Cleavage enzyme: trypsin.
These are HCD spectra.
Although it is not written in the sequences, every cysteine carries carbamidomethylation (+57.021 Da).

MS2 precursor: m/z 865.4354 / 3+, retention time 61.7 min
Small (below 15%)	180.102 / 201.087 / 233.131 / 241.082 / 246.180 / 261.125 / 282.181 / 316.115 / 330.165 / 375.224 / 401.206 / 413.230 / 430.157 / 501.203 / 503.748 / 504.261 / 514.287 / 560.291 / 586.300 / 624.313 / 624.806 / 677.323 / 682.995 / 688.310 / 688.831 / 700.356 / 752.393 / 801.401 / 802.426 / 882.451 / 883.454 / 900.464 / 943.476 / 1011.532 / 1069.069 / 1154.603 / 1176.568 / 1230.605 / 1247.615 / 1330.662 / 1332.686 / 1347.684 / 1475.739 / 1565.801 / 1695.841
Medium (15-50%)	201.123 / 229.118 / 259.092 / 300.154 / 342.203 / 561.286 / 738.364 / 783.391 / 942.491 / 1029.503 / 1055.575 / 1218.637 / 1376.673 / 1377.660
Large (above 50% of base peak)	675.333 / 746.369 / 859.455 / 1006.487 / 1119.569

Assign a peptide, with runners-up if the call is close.
LDIATGETVEFAEVLM(ox)IANGEEVK [very high]

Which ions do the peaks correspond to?
ion	m/z
int AE	201.087
a2	201.123
b2	229.118
int LM(ox)-CO	233.131
int EE-H2O	241.082
y2	246.180
int EE	259.092
int LM(ox)	261.125
int DIA	300.154
int GEE	316.115
int ETV	330.165
b3	342.203
y3	375.224
int DIAT	401.206
int NGEE	430.157
y9++	503.748
y4	504.261
b5	514.287
y10++	560.291
y5	561.286
y6	675.333
b7	700.356
y7	746.369
y14++	783.391
b8	801.401
y8	859.455
b9-H2O	882.451
b9-H2O iso1	883.454
b9	900.464
y9-CH4SO	942.491
y9	1006.487
b10	1029.503
y10-CH4SO	1055.575
y10	1119.569
b11	1176.568
y11	1218.637
b12	1247.615
y12-NH3	1330.662
y12	1347.684
b13	1376.673
b14	1475.739
y14	1565.801

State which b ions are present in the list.
b2, b3, b5, b7, b8, b9, b10, b11, b12, b13 and b14.